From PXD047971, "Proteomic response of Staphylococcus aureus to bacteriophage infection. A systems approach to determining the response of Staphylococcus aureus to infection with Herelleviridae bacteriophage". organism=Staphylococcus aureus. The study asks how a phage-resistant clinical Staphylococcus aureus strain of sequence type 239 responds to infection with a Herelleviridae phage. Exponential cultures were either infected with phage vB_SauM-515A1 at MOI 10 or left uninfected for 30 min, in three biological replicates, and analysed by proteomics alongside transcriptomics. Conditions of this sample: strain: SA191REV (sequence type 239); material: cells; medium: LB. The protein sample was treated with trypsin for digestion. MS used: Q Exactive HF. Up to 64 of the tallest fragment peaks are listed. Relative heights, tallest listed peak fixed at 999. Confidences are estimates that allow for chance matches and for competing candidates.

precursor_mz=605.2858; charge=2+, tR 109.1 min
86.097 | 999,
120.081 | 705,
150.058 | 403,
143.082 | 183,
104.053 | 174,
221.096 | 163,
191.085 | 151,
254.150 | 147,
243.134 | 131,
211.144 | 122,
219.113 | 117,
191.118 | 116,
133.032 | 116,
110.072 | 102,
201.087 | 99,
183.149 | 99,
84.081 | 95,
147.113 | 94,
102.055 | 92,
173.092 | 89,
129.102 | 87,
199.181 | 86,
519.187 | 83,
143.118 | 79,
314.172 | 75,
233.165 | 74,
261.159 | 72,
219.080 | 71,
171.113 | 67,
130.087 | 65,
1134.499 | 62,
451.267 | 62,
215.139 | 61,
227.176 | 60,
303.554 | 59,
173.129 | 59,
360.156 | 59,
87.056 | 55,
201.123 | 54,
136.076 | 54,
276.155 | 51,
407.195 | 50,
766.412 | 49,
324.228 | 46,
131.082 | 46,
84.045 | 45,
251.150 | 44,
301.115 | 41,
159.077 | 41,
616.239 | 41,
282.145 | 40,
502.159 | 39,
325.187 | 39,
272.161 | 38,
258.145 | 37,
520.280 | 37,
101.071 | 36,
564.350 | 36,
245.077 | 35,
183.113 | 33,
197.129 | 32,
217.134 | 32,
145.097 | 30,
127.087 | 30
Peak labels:
y1 +M: 150.058
y2 +A: 221.096
b2 +SM: 219.080
b5 +ADN: 519.187
b6 +P: 616.239
b5-NH3: 502.159
a2: 191.085
int. PI-CO: 183.149
int. FA-CO: 191.118
int. II-CO: 199.181
int. PI: 211.144
int. FA: 219.113
int. II: 227.176
int. IF-CO: 233.165
int. IF: 261.159
int. ADN: 301.115
int. PII: 324.228
int. NPI: 325.187
immonium L/I: 86.097
immonium N: 87.056
immonium M: 104.053
immonium F: 120.081
Leading candidate: SMADNPIIFAM (0.99)
Modified residues: none
Elemental formula: C53H84N12O16S2
Precursor error: +0.1 ppm
Share of listed intensity explained: 58%
Bond coverage: 5 of 10
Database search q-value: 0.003
Residues the ladder does not order: S1-M2, A3-N5, I7-F9